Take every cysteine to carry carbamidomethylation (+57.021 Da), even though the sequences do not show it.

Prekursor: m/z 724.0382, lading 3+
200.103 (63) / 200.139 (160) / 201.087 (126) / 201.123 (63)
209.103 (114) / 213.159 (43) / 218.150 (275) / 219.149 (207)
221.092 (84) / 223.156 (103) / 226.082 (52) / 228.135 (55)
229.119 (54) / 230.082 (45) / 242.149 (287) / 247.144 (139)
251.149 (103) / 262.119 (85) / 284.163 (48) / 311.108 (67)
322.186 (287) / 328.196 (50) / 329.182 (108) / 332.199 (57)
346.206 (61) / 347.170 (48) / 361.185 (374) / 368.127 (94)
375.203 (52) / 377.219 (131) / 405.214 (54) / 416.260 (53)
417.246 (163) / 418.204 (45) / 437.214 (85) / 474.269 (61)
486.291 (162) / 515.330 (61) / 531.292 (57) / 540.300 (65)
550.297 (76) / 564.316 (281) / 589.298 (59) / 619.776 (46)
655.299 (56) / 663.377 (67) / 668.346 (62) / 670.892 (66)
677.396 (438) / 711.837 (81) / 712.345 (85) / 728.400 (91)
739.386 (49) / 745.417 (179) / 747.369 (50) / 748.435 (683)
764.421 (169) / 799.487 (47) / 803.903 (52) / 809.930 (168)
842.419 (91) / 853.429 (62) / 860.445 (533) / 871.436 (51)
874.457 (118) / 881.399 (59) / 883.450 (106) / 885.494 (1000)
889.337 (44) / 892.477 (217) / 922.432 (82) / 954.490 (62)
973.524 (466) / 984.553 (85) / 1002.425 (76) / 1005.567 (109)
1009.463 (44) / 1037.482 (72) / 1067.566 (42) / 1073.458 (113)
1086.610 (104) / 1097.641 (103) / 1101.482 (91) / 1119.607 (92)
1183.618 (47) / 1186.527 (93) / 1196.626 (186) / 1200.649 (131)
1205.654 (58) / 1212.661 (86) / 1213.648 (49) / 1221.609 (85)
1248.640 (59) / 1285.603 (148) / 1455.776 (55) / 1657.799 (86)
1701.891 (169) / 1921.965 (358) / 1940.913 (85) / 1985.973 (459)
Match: ALGYM[+15.9949]YDKDLVHALFAQAK
Match probability: 99%
Modifications: oxidation on M5
Calculated monoisotopic mass: 2169.0929 Da
Mass error: -0.0 ppm
Share of listed intensity explained: 55%
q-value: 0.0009
Protein: Large ribosomal subunit protein bL17 (rplQ, B1XJI3)
Position in protein: 66-84
Observed mass: 2169.093 Da
Assignments: {"200.103": "internal AQ", "200.139": "y2-H2O", "201.123": "y2-NH3", "209.103": "internal HA", "213.159": "internal LV", "218.150": "y2", "221.092": "internal GY", "229.119": "internal DL", "242.149": "b3", "322.186": "internal HAL", "328.196": "y3-H2O", "329.182": "y3-NH3", "332.199": "internal ALF", "346.206": "y3", "347.170": "internal FAQ", "368.127": "internal GYM[+15.9949]", "377.219": "a4", "405.214": "b4", "417.246": "y4", "564.316": "y5", "670.892": "y12++", "677.396": "y6", "711.837": "b12++", "712.345": "b12++ isotope", "728.400": "y13++", "747.369": "b13++", "748.435": "y7", "803.903": "b14++", "809.930": "y14++", "874.457": "y15-H2O++", "883.450": "y15++", "885.494": "y8", "984.553": "y9", "1009.463": "b9-CH4SO", "1073.458": "b9", "1097.641": "y10", "1186.527": "b10", "1212.661": "y11", "1221.609": "b11-CH4SO", "1285.603": "b11", "1455.776": "y13", "1701.891": "y15-CH4SO", "1921.965": "y17-CH4SO", "1985.973": "y17"}

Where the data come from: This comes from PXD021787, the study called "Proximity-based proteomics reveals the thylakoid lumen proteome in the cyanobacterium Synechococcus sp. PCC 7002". Species in the dataset: Synechococcus sp. and Picosynechococcus sp. PCC 7002. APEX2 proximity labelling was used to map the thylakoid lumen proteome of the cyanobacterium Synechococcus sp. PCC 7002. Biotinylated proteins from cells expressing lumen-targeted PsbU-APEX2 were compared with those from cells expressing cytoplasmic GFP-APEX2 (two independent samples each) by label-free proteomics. Sample conditions: strain: PCC 7002; material: cells; medium: A+ medium, 37 °C, continuous light; treatment: biotin-phenol 2.5 mM 30 min then H2O2 10 mM 1 min (APEX2 labelling); extract: streptavidin enrichment of biotinylated proteins, on-bead trypsin digest. Digestion enzyme: trypsin. Analysis was carried out on Q Exactive HF-X. Multiply charged fragments may be listed at their singly charged m/z, since the data were charge-deconvoluted.